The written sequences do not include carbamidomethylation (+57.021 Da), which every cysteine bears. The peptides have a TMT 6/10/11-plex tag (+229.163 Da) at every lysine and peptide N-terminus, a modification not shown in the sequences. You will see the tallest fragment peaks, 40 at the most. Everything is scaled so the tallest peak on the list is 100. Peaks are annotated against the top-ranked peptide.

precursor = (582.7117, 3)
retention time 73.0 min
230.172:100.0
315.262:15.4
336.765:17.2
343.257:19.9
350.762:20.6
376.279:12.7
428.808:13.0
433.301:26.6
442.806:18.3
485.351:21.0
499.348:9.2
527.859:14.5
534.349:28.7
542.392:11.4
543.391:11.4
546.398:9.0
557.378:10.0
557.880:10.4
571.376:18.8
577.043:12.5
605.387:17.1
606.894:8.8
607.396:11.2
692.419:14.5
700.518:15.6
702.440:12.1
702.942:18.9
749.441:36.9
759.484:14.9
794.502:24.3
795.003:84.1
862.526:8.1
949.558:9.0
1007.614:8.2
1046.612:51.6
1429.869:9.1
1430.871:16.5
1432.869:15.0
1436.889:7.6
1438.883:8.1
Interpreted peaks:
mz,ion
376.279,y1 +K
433.301,y2 +G
534.349,y3 +T
605.387,y4 +A
692.419,y5 +S
749.441,y6 +G
862.526,y7 +L
949.558,y8 +S
1046.612,y9 +P
702.440,y10++ +K
343.257,b1 +L
700.518,b2 +K
350.762,b2++
442.806,b4++ +PS
499.348,b5++ +L
527.859,b6++ +G
571.376,b7++ +S
606.894,b8++ +A
315.262,a1
230.172,tag ion
607.396,b8++ isotope
702.942,y10++ isotope
ID: LKPSLGSATGK (99%)
Mods: only the fixed ones; Calculated mass: 1745.1020 Da; Mass error: +6.5 ppm; Explained intensity: 62%; Bond coverage: 10 of 10; Organism: Desulfitobacterium hafniense; Neutral mass: 1745.113 Da

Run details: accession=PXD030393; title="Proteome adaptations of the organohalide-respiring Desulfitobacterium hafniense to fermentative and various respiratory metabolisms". The sample material stems from Desulfitobacterium hafniense DCB-2. Sample conditions: strain: DCB-2; material: cells; extract: OFF-Gel peptide fraction; fraction: 12. The proteins had been digested by trypsin. Acquired on Orbitrap Fusion Lumos with HCD.